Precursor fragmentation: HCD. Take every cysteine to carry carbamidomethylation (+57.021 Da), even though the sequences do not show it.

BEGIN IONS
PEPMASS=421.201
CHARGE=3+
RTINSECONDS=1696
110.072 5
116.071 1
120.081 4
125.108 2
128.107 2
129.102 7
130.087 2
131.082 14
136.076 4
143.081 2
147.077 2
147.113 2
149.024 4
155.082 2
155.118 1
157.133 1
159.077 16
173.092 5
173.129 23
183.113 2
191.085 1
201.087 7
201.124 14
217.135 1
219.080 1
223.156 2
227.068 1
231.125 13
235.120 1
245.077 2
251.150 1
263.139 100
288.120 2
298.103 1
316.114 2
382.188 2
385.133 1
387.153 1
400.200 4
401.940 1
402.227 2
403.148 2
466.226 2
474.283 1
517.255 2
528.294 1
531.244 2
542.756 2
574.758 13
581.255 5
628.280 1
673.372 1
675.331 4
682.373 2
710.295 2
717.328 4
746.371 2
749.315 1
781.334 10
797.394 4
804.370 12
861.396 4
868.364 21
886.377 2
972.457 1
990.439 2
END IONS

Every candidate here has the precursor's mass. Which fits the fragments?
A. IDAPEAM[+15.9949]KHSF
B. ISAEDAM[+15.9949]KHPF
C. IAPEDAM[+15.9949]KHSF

(B)
Compare the matched b and y ions: 1 for A, 10 for B and 1 for C.

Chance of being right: 99%
Fragment matches:
110.07	H immonium
120.08	F immonium
131.08	internal-SA-CO
159.08	internal-SA
173.09	internal-AE-CO
173.13	a2+
183.11	b2-H2O+
191.09	internal-AM[+15.9949]-CO
201.09	internal-AE
201.12	b2+
219.08	internal-AM[+15.9949]
227.07	internal-ED-H2O
235.12	internal-HP
245.08	internal-ED
263.14	y2+
288.12	internal-SAE
298.10	internal-AED-H2O
316.11	internal-AED
382.19	y3-H2O+
387.15	internal-AEDA
400.20	y3+
403.15	internal-SAED
528.29	y4+
531.24	y9++
542.76	y10-CH4SO++
574.76	y10++
675.33	y5+
682.37	y6-CH4SO+
746.37	y6+
797.39	y7-CH4SO+
861.40	y7+
990.44	y8+